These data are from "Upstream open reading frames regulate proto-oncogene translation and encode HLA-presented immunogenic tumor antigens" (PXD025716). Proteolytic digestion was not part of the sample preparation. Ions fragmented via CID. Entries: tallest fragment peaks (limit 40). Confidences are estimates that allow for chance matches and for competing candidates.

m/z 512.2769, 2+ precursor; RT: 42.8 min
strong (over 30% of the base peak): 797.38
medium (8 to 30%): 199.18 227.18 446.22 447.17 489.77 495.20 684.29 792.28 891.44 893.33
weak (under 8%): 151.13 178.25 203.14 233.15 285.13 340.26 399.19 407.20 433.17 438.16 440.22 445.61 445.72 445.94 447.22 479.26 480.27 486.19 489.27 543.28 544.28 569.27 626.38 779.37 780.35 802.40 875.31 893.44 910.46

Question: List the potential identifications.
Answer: IILDEAHNV
Chance of being right: 0.99
Runners-up: none

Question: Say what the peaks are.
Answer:
- a2, 199.18
- b2, 227.18
- y5^2, 285.13
- b3, 340.26
- y7^2, 399.19
- y4, 440.22
- y8-NH3^2, 447.22
- y5, 569.27
- y6, 684.29
- y7-H2O, 779.37
- y7-NH3, 780.35
- y7, 797.38
- y8-NH3, 893.44
- y8, 910.46

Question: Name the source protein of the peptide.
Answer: Transcription termination factor 2 (TTF2, Q9UNY4), residues 734 to 742.

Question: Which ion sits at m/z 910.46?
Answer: Ion y8 is the peak at m/z 910.46: the last 8 residues (ILDEAHNV), charge 1+.

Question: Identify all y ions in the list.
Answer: y4, y5, y6, y7 and y8.

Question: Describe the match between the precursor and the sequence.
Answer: Expected m/z 512.2771; deviation -0.4 ppm.